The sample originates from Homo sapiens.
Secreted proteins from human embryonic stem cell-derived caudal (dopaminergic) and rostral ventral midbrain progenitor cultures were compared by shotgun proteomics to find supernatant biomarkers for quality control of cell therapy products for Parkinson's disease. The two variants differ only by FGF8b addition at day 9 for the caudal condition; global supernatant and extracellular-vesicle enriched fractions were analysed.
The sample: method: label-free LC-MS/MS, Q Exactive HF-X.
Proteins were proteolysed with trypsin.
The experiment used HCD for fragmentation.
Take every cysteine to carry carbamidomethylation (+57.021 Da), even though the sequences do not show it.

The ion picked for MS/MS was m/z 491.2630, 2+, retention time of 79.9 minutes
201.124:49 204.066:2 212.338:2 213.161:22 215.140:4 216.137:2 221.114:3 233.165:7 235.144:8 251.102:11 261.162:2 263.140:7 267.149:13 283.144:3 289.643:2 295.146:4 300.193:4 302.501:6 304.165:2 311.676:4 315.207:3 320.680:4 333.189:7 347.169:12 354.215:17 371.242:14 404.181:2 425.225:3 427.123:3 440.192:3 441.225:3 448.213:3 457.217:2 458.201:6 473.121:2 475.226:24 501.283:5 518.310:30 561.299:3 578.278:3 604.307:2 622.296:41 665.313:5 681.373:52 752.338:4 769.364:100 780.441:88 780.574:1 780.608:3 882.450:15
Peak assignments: 769.36 y6, 622.30 y5, 475.23 y4, 213.16 b2, 882.45 y7, 347.17 y3, 458.20 y4-NH3, 752.34 y6-NH3, 457.22 y4-H2O
Proposed peptide: VLFFQGDR [99%]
Elemental formula: C46H68N12O12
Calculated mass: 980.5080 Da
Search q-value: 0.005
Species: Homo sapiens
Termini: one end was not made by the enzyme